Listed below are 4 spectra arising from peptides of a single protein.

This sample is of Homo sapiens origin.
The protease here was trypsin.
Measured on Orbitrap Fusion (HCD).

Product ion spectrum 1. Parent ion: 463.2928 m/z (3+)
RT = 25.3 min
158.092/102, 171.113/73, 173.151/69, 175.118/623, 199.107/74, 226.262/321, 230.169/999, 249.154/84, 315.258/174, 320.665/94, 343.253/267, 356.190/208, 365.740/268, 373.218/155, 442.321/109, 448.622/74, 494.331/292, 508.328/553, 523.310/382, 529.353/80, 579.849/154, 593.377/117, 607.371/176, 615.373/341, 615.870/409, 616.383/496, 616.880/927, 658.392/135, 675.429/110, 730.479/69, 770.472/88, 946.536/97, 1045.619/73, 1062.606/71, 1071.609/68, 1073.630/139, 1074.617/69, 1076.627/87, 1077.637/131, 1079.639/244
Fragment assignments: 158.092 y1-NH3; 175.118 y1; 230.169 intact tag; 315.258 a1; 343.253 b1; 356.190 y3-NH3; 365.740 y4^2; 373.218 y3; 442.321 b2; 508.328 b5^2; 523.310 y7^2; 529.353 b3; 658.392 b4; 730.479 y4; 1045.619 y7
Putative peptide: (+229.16)-IVSEK(+229.16)PTR 99%

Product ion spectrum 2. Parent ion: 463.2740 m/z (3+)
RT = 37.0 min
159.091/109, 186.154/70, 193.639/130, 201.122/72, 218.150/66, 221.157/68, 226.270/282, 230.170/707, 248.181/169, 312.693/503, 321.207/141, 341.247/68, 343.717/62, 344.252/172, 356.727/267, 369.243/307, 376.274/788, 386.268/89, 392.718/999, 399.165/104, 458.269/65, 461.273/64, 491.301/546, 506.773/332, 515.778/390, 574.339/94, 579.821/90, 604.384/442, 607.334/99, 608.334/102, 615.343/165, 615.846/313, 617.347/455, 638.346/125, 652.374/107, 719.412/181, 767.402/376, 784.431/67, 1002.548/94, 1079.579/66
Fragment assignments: 159.091 imm. W; 193.639 b1^2; 230.170 intact tag; 376.274 y1; 386.268 b1; 392.718 b4^2; 399.165 internal PWD; 491.301 y2; 506.773 b6^2; 604.384 y3; 652.374 b3-NH3; 719.412 y4; 767.402 b4-NH3; 784.431 b4; 1002.548 y6
Putative peptide: (+229.16)-RPWDLDK(+229.16) 99%

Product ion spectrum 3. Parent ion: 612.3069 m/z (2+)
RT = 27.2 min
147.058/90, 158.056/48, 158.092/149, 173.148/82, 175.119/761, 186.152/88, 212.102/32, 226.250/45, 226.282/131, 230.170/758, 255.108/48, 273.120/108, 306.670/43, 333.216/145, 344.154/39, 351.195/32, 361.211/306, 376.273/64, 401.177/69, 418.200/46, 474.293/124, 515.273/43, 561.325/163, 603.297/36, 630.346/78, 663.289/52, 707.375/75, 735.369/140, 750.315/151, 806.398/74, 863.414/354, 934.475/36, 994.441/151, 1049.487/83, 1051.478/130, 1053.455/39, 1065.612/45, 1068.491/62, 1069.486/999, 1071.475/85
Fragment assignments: 158.092 y1-NH3; 175.119 y1; 230.170 intact tag; 333.216 a1; 361.211 b1; 474.293 b2; 561.325 b3; 603.297 parent-H2O^2; 663.289 y5; 750.315 y6; 863.414 y7; 1049.487 b7
Putative peptide: (+229.16)-MISC(+57.02)AEQR 85%

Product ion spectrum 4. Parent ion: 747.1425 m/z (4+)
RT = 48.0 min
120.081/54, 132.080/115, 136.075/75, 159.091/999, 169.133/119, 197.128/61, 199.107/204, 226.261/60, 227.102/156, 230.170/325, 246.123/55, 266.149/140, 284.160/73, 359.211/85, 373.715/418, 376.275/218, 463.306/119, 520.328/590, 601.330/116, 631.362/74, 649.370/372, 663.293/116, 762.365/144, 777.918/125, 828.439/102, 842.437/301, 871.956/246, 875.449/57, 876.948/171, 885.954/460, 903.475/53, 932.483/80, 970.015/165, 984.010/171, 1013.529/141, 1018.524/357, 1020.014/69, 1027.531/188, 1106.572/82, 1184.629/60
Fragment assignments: 159.091 imm. W; 169.133 internal PV-CO; 197.128 internal PV; 199.107 internal PE-CO; 227.102 internal PE; 230.170 intact tag; 266.149 internal SPV-H2O; 284.160 internal SPV; 359.211 b1; 373.715 y5^2; 376.275 y1; 463.306 y2; 520.328 y3; 601.330 b9^2; 631.362 y4-H2O; 649.370 y4; 663.293 b4; 762.365 b5; 777.918 b13^2; 828.439 y21^3; 842.437 b14^2; 875.449 b6; 876.948 b15-H2O^2; 885.954 b15^2; 984.010 b17^2; 1018.524 b18-H2O^2; 1027.531 b18^2; 1184.629 b9-NH3
Putative peptide: (+229.16)-ESGC(+57.02)VLGLRPGAQESPVSWPEGSK(+229.16) 99%

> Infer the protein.
Coiled-coil domain-containing protein 9B (CCDC9B, Q6ZUT6).

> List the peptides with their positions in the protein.
MISCAEQR (1-8), IVSEKPTR (177-184), RPWDLDK (262-268), ESGCVLGLRPGAQESPVSWPEGSK (434-457).

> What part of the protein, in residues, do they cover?
They cover 9% of the protein, 47 of its 534 residues.